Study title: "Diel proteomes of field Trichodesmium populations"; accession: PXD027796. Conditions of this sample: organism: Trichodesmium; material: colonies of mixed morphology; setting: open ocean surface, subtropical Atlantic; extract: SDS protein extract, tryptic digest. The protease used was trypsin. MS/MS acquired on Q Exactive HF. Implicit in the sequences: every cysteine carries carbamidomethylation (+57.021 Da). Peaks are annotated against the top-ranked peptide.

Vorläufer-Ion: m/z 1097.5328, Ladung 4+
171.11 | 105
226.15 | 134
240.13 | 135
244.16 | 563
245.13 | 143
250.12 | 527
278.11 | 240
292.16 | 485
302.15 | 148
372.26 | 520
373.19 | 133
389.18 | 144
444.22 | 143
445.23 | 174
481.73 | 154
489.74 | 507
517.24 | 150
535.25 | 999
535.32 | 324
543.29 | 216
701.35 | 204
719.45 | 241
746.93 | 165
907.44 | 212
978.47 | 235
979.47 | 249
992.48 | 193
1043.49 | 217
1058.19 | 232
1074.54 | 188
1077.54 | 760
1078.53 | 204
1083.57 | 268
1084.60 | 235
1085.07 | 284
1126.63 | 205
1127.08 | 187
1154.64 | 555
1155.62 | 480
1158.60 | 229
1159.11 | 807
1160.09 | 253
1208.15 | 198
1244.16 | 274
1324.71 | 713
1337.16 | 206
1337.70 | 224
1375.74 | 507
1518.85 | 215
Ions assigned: 244.16 y2 +PK, 372.26 y3 +K, 535.32 y4 +Y, 719.45 y6 +AL, 1083.57 y9 +NSY, 1154.64 y10 +A, 1324.71 y12 +GL, 1085.07 y20++, 1158.60 y21++ +F, 1208.15 y22++ +V, 278.11 b2 +NY, 535.25 b4 +KE, 907.44 b7 +PFQ, 978.47 b8 +A, 489.74 b8++, 1077.54 b9 +V, 1078.53 b30+++, 226.15 y2-H2O, 389.18 b3-NH3, 517.24 b4-H2O, 250.12 a2, 171.11 int AV, 245.13 int PF, 292.16 int YK, 373.19 int PFQ, 444.22 int PFQA, 543.29 int PFQAV, 979.47 b8 M+1
Peptide: NYKEPFQAVSSSM(ox)TEDAAVFGGLKNM(ox)IDGLANSYALYKPK (0.90)
Modified residues: oxidation on M13 and oxidation on M26 | Calculated mass: 4386.1188 Da | Mass error: -3.8 ppm | Backbone bonds with an ion: 15 of 39 | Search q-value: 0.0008 | Observed mass: 4386.102 Da | Order taken from the database: N1-Y2, K3-E4, P5-Q7, S10-A18, G21-D28, G29-L30, N32-Y34, A35-L36, P39-K40